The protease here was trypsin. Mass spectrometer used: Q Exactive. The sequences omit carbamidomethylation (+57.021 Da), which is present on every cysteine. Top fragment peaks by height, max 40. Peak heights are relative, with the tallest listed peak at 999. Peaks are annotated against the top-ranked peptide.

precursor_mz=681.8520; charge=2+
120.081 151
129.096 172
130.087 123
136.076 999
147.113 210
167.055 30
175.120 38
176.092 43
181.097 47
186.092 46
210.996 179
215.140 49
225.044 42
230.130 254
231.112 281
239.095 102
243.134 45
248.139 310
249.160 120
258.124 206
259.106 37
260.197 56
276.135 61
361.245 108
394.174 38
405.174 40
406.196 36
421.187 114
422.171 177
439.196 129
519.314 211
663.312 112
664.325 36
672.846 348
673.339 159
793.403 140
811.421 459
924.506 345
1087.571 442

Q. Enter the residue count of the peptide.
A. Length: 11 residues.

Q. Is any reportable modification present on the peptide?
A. No modification to report.

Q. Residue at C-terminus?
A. K, lysine.

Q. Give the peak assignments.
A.
147.113: y1
260.197: y2
361.245: y3
519.314: y5
811.421: y7
924.506: y8
1087.571: y9
276.135: b2
439.196: b3
130.087: y1-NH3
793.403: y7-H2O
258.124: b2-H2O
259.106: b2-NH3
421.187: b3-H2O
422.171: b3-NH3
663.312: b5-H2O
248.139: a2
672.846: precursor-H2O 2+
673.339: precursor-NH3 2+
215.140: int TL
243.134: int LE
406.196: int YLE
120.081: imm(F)
136.076: imm(Y)

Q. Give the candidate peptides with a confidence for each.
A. QFYLEYGTTLK 99%